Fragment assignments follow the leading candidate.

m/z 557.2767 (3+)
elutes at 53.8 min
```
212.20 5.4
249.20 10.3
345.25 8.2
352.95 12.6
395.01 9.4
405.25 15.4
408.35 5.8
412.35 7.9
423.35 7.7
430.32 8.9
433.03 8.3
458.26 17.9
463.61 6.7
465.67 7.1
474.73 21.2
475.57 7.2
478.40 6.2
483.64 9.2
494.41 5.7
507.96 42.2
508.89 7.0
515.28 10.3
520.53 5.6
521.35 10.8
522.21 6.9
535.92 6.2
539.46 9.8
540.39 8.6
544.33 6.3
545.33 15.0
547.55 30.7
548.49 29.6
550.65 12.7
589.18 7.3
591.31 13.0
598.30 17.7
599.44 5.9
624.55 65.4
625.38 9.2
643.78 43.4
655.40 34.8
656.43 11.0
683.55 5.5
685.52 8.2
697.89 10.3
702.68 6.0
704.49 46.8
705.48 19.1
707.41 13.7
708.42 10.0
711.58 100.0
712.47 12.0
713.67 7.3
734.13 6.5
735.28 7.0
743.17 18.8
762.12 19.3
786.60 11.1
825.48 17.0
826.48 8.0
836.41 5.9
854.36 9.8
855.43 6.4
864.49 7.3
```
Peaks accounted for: 494.41 y4+, 704.49 y6+ +PI, 352.95 y6++, 864.49 y7+ +C[Carbamidomethyl], 433.03 y7++, 624.55 y11++, 711.58 y12++ +C[Propionamide], 762.12 y13++ +T, 249.20 b2+ +FT, 423.35 b3+ +C[Propionamide], 591.31 b5+ +PA, 483.64 b8++ +SQC[Carbamidomethyl], 405.25 b3-H2O+, 474.73 y12+++ or b8-H2O++, 705.48 y6+ M+1
Best candidate: FTC[Propionamide]PASQC[Carbamidomethyl]PIIHPK - fairly confident
PTMs: propionamide on C3 and carbamidomethylation on C8 | Formula: C74H116N20O20S2 | Intensity explained: 38% | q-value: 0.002 | Order not fixed by the main ion series: P4-A5, S6-Q7, P9-I10, I11-K14

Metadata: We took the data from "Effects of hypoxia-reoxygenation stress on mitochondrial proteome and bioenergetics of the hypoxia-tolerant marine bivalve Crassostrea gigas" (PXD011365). Material from Magallana gigas was analysed. Sample conditions: material: gill mitochondria; extract: phosphoprotein-enriched mitochondrial proteins. Enzymatic digestion was performed using trypsin. Peptide fragmentation: CID. The fragment scans are low resolution (about ±0.5 m/z).